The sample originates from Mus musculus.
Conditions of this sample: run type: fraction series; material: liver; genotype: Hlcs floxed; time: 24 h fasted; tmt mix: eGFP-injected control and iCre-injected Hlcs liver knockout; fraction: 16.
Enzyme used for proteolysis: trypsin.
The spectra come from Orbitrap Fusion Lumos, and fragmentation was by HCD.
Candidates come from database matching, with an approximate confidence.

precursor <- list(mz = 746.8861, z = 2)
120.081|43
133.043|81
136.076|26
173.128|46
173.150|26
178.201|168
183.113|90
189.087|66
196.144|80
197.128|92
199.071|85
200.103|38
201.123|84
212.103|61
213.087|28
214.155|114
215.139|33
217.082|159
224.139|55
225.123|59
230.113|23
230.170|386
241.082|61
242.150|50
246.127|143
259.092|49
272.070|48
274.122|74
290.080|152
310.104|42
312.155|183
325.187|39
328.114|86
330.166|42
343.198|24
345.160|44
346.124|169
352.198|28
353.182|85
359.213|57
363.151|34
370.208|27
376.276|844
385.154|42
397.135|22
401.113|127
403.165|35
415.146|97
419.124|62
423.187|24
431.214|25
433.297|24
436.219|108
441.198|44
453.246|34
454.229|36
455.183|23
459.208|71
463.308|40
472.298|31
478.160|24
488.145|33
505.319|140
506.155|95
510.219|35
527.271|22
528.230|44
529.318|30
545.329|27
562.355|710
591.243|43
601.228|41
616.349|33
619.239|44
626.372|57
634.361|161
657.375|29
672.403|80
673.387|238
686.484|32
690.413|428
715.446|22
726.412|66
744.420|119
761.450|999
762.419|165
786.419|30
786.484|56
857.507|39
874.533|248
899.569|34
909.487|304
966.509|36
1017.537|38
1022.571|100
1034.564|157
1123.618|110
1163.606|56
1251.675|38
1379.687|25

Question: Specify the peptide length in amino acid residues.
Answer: 10 amino acid residues.

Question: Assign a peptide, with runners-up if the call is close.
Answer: ISEEC(cam)IAQWK(tmt) (prob. 99%)

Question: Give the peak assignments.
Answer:
- 133.04: Imm-C(cam)
- 173.13: a2
- 183.11: b2-H2O
- 189.09: int(SE-CO)
- 199.07: int(SE-H2O)
- 200.10: int(AQ)
- 201.12: b2
- 217.08: int(SE)
- 230.17: tag ion
- 241.08: int(EE-H2O)
- 246.13: int(C(cam)I-CO)
- 259.09: int(EE)
- 272.07: int(EC(cam)-H2O)
- 274.12: int(C(cam)I)
- 290.08: int(EC(cam))
- 312.16: b3-H2O
- 328.11: int(SEE-H2O)
- 330.17: b3
- 345.16: int(C(cam)IA)
- 346.12: int(SEE)
- 376.28: y1
- 385.15: int(EC(cam)I-H2O)
- 401.11: int(EEC(cam)-H2O)
- 403.17: int(EC(cam)I)
- 419.12: int(EEC(cam))
- 431.21: a4
- 441.20: b4-H2O
- 459.21: b4
- 506.16: int(SEEC(cam))
- 545.33: y2-NH3
- 562.36: y2
- 591.24: a5
- 601.23: b5-H2O
- 619.24: b5
- 672.40: y3-H2O
- 673.39: y3-NH3
- 690.41: y3
- 744.42: y4-NH3
- 761.45: y4
- 857.51: y5-NH3
- 874.53: y5
- 1017.54: y6-NH3
- 1034.56: y6
- 1163.61: y7
- 1379.69: y9

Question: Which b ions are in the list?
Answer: b2, b3, b4 and b5.

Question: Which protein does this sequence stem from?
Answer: Tyrosine--tRNA ligase, cytoplasmic (Yars1, Q91WQ3), residues 497 to 506.

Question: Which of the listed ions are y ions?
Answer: y1, y2, y3, y4, y5, y6, y7 and y9.